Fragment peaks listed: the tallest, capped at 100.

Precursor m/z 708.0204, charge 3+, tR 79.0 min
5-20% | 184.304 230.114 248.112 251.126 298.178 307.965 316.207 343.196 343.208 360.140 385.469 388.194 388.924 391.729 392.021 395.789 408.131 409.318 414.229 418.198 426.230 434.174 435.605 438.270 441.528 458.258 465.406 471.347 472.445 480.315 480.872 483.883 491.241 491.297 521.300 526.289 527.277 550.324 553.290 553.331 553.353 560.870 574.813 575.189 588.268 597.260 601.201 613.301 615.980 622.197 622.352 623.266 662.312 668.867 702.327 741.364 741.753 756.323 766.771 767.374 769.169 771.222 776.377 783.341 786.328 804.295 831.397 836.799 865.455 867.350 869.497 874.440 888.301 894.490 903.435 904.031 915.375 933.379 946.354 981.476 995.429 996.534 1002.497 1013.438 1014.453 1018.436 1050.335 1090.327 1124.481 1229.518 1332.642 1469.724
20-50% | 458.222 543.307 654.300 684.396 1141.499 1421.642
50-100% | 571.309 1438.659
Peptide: DITGAIIPLSQTEEYC[Carbamidomethyl]GVR (90%)
Modified residues: carbamidomethylation on C16 | Chemical formula: C91H148N24O32S | Mass error: -0.9 ppm | Explained intensity: 37% | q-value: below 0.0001 | Source protein: Zona pellucida sperm-binding protein 4-like (LOC116065541, A0A8D0A457) | Residues: 57-75 | Observed mass: 2121.039 Da | Residues the ladder does not order: D1-A5, P8-S10, T12-E13, C16-R19
Labelled peaks:
- y4, 491.24
- y5 +Y, 654.30
- y6 +E, 783.34
- y8 +TE, 1013.44
- y9 +Q, 1141.50
- y12 +PLS, 1438.66
- y13++ +I, 776.38
- b5, 458.22
- b6 +I, 571.31
- b7 +I, 684.40
- y8-H2O, 995.43
- y9-NH3, 1124.48
- y11-H2O++, 662.31
- y12-NH3, 1421.64
- y13-H2O++, 767.37
- b6-H2O, 553.29
- internal TGA, 230.11
- internal PLS, 298.18
- internal ITGA, 343.20
- internal TEE, 360.14

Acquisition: Proteins were subjected to digestion with trypsin. The instrument in this experiment was timsTOF Pro.